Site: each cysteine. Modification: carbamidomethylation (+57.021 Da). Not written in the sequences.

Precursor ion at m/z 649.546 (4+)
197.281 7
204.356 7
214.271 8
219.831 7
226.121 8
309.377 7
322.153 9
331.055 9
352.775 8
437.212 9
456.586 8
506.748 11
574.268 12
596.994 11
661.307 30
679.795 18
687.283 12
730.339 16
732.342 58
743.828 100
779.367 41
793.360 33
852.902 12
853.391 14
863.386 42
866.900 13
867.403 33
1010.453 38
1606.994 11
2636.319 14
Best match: LRRECPAEECGAGVFMASHFDR 0.90
PTMs: only the fixed ones; Chemical formula: C108H167N35O34S3; Calculated mass: 2594.1577 Da; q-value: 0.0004; Organism: Salmo salar; Residues whose order the peaks leave open: L1-E8, E9-G11, A12-G13, F20-R22
Fragment assignments: {"y5-18^2": 322.153, "y3": 437.212, "b8^2": 506.748, "y4": 574.268, "y5": 661.307, "b11^2": 679.795, "y6": 732.342, "b13^2": 743.828, "b14^2": 793.360, "y7": 863.386, "b15^2": 866.900, "y8": 1010.453}

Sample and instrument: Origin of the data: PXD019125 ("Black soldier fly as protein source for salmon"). Source species: Salmo salar. Digestion enzyme: trypsin. Spectra from Q Exactive, fragmentation method HCD.